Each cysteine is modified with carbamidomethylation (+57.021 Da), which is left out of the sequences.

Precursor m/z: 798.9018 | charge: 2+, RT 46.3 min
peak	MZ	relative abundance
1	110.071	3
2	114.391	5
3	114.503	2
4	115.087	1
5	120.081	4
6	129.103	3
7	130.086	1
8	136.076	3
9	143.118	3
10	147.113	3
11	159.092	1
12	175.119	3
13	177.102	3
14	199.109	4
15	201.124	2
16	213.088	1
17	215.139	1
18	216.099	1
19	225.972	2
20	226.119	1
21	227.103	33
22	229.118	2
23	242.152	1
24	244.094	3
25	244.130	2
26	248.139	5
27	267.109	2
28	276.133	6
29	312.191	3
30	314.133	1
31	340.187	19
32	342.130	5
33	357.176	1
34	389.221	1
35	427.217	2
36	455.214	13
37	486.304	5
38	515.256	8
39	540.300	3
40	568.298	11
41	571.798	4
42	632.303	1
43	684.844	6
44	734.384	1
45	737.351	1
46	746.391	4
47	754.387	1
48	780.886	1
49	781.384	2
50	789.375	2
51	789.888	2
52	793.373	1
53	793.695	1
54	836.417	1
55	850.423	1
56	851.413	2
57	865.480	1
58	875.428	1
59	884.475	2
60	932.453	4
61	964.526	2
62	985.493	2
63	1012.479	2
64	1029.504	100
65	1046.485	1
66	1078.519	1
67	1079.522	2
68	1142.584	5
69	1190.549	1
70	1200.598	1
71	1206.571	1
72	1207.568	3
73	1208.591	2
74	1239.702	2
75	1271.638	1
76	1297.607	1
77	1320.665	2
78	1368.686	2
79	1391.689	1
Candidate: LDPEIPGEMEPTIR
Certainty: 0.99
Monoisotopic mass: 1595.7865 Da; Backbone bonds with an ion: 9 of 13; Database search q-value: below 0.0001; Precursor neutral mass: 1595.789 Da; Residues the ladder does not order: L1-D2, M9-E10, P11-I13
Matched peaks: 175.119 = y1+; 199.109 = int(PT); 201.124 = a2+; 213.088 = int(DP); 215.139 = int(TI); 227.103 = int(PE); 229.118 = b2+; 312.191 = int(PTI); 340.187 = int(PEI); 342.130 = int(DPE); 427.217 = a4+; 455.214 = b4+; 486.304 = y4+; 515.256 = y9++; 540.300 = a5+; 568.298 = b5+; 571.798 = y10++; 684.844 = y12++; 746.391 = y6+; 851.413 = b8+; 875.428 = y7+; 932.453 = y8+; 1012.479 = y9-NH3+; 1029.504 = y9+; 1142.584 = y10+; 1190.549 = b11-H2O+; 1271.638 = y11+; 1368.686 = y12+

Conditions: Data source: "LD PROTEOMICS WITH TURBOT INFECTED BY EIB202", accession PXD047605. The sample is from Scophthalmus maximus. Conditions of this sample: material: liver lipid droplets; time: 48 hours post-injection; treatment: PBS injection (control). Protease used: trypsin. Setup: Q Exactive HF, HCD.